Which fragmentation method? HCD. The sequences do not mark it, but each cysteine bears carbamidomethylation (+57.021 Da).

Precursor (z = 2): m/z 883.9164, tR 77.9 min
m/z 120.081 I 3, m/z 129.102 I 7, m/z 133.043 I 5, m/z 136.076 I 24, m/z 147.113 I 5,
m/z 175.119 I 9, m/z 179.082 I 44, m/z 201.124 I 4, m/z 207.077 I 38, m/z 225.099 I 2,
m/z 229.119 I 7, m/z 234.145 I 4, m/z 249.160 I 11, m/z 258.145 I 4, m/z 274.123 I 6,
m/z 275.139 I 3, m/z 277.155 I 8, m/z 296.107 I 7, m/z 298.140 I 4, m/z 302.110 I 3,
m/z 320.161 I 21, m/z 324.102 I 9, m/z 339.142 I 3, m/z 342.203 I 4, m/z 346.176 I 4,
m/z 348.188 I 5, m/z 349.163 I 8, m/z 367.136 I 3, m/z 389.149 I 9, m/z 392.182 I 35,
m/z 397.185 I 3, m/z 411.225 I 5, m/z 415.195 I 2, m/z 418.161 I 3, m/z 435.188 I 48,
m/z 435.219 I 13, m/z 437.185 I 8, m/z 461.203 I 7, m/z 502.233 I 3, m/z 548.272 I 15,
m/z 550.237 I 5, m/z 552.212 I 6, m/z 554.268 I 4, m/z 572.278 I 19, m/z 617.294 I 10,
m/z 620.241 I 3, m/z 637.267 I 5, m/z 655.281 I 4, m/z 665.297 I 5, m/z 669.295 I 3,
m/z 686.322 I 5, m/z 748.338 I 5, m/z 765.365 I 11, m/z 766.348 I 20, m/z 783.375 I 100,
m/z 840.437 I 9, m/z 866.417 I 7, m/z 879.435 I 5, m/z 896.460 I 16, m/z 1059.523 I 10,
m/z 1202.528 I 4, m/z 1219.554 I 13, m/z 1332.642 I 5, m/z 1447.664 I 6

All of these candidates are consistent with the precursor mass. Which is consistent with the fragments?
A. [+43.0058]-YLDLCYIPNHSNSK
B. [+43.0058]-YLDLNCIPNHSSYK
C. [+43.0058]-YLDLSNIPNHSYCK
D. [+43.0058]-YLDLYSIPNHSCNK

The answer is A.

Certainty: 99%
Annotated peaks: 783.375 = y7 | 435.188 = b3 | 179.082 = a1 | 207.077 = b1 | 136.076 = immonium Y | 320.161 = b2 | 766.348 = y7-17 | 572.278 = y5 | 896.460 = y8 | 548.272 = b4 | 1219.554 = y10 | 435.219 = y4 | 765.365 = y7-18 | 249.160 = int. YI-28 | 1059.523 = y9 | 389.149 = int. DLC | 324.102 = int. CY | 277.155 = int. YI | 349.163 = int. PNH | 437.185 = int. LCY | 296.107 = int. CY-28 | 129.102 = y1-18 | 229.119 = int. LD | 1447.664 = y12 | 274.123 = int. LC | 552.212 = int. DLCY | 147.113 = y1 | 550.237 = int. PNHSN | 133.043 = immonium C(cam) | 637.267 = int. PNHSNS | 686.322 = y6 | 1332.642 = y11 | 348.188 = y3 | 879.435 = y8-17 | 554.268 = y5-18 | 234.145 = y2 | 201.124 = int. LD-28 | 1202.528 = y10-17 | 342.203 = int. LDL | 502.233 = int. LDLC | 669.295 = y6-17 | 339.142 = int. NHS | 225.099 = int. HS